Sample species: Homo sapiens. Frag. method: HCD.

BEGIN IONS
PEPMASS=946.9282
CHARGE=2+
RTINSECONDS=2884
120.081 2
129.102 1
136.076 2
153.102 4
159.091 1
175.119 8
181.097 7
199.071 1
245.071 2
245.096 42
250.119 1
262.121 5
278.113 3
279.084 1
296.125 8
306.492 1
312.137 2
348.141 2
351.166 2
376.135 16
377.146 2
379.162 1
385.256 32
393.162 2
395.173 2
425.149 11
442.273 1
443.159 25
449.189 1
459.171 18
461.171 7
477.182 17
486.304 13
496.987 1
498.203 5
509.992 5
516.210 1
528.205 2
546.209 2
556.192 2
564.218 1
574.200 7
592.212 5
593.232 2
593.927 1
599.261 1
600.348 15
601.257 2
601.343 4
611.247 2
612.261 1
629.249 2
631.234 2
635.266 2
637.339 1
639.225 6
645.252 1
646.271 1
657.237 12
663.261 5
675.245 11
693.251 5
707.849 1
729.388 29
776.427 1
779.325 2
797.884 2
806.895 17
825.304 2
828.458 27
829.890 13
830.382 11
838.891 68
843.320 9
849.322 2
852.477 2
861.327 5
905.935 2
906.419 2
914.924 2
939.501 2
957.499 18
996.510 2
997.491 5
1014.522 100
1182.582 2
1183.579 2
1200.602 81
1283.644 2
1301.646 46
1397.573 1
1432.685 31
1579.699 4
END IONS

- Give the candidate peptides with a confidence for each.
  ESPM[Oxidation]MTWGEVENTPLR (near certain)

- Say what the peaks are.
  y1 175.119; y3 385.256; y4 486.304; y5 600.348; y6 729.388; y7 828.458; y8 957.499; y9 1014.522; y10 1200.602; y11 1301.646; y12 1432.685; y14++ 838.891; b4 461.171; b5 592.212; y9-H2O 996.510; y9-NH3 997.491; y10-H2O 1182.582; y10-NH3 1183.579; y11-H2O 1283.644; y12-H2O++ 707.849; y14-CH4SO++ 806.895; y14-H2O++ 829.890; y14-NH3++ 830.382; b2-H2O 199.071; b3-H2O 296.125; b4-H2O 443.159; b5-H2O 574.200; b6-H2O 675.245; b7-H2O 861.327; a5 564.218; int. PM[Oxidation] 245.096; int. M[Oxidation]M 279.084; int. PM[Oxidation]M 376.135; int. PM[Oxidation]MT 477.182; int. PM[Oxidation]MTW 663.261; immonium W 159.091

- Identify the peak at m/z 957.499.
  m/z 957.499 is due to y8, that is, the last 8 residues (EVENTPLR), charge 1+.

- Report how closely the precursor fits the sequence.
  The calculated m/z comes out at 946.9295, for an error of -1.4 ppm.

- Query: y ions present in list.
  y1, y3, y4, y5, y6, y7, y8, y9, y10, y11, y12 and y14.

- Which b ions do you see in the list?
  b4 and b5.